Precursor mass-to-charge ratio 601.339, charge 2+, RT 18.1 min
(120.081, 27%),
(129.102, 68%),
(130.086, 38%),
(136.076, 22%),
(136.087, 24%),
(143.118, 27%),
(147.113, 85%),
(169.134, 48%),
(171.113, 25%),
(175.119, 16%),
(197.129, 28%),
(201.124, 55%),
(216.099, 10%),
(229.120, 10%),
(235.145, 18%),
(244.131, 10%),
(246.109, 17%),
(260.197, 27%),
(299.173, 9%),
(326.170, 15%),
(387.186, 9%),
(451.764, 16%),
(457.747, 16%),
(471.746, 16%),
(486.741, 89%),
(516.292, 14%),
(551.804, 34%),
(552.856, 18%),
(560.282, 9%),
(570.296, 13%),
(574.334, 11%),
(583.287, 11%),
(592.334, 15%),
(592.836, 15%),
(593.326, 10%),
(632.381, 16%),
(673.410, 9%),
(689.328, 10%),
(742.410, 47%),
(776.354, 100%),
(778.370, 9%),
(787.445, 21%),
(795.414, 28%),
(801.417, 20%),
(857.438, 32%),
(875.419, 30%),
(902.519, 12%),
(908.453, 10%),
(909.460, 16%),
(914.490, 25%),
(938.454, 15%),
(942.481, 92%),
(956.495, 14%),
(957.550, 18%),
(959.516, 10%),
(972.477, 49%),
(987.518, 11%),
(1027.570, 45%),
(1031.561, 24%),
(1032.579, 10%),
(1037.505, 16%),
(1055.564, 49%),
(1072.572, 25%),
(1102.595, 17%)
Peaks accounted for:
y1 147.113
y2 260.197
y6 632.381
y8 902.519
y8++ 451.764
y9 1031.561
y9++ 516.292
y10 1102.595
y10++ 551.804
b2 171.113
b5 570.296
b8 795.414
b9 942.481
b9++ 471.746
b10 1055.564
y1-H2O 129.102
y1-NH3 130.086
a2 143.118
a9 914.490
a10 1027.570
parent-H2O++ 592.334
parent-NH3++ 592.836
Imm-F 120.081
First choice: VAENRPGAFIK
Estimated confidence: high
Not ruled out: -
Molecular formula: C54H88N16O15; Theoretical neutral mass: 1200.6615 Da; Backbone bonds with an ion: 7 of 10; Precursor neutral mass: 1200.663 Da; Residues the ladder does not order: N4-R5, P6-A8

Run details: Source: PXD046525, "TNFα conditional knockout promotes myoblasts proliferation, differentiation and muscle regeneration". The material is from Mus musculus. The study asks how loss of TNFα in muscle affects myoblast differentiation and which proteins in the TNFα pathway change. Primary myoblasts from floxed control and TNFα conditional knockout mice were differentiated for 2 days, and their nuclear and cytoplasmic proteins were profiled separately. Sample conditions: material: primary myoblasts; genotype: floxed control (Tnf flox); time: 2 days differentiation; extract: nuclear protein fraction. Proteolysis: trypsin. Instrument and fragmentation method: Orbitrap Exploris 480, HCD.